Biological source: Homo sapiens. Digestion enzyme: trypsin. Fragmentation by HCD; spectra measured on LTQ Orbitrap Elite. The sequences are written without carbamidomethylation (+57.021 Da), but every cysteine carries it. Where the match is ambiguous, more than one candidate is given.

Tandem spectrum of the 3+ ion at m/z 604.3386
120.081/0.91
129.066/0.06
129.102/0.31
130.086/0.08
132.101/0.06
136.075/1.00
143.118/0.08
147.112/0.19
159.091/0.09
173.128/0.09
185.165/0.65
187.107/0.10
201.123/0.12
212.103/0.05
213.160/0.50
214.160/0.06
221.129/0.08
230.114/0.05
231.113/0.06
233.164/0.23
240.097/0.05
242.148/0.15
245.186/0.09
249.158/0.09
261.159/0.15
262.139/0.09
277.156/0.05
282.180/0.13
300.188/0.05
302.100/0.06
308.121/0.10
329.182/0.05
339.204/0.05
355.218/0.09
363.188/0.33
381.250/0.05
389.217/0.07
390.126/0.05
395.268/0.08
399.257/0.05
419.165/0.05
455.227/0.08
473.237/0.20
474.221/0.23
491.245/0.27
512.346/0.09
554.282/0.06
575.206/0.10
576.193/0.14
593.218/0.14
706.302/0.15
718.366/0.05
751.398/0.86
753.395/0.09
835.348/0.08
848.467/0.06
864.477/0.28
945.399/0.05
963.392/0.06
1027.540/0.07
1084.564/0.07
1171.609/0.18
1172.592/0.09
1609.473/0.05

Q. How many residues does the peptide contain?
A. 16 residues in total.

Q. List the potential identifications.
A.
  VLVSLQSGYLFIQTDK | 98%

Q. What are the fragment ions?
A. [(120.081, "imm F"), (129.102, "y1-H2O+"), (130.086, "y1-NH3+"), (136.075, "imm Y"), (147.112, "y1+"), (173.128, "internal SL-CO"), (185.165, "a2+"), (187.107, "internal VS"), (201.123, "internal SL"), (212.103, "internal QT-H2O"), (213.160, "b2+"), (230.114, "internal QT"), (233.164, "internal LF-CO"), (242.148, "internal LQ"), (249.158, "internal YL-CO"), (261.159, "internal LF"), (262.139, "y2+"), (277.156, "internal YL"), (308.121, "internal SGY"), (329.182, "internal SLQ"), (363.188, "y3+"), (381.250, "b4-H2O+"), (389.217, "internal FIQ"), (399.257, "b4+"), (473.237, "y4-H2O+"), (474.221, "y4-NH3+"), (491.245, "y4+"), (512.346, "b5+"), (751.398, "y6+"), (864.477, "y7+"), (1027.540, "y8+"), (1084.564, "y9+"), (1171.609, "y10+")]

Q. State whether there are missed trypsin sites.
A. Count: 0.

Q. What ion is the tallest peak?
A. m/z 136.075 is identified as imm Y, representing the immonium ion of tyrosine.

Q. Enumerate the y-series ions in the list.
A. y1, y2, y3, y4, y6, y7, y8, y9 and y10.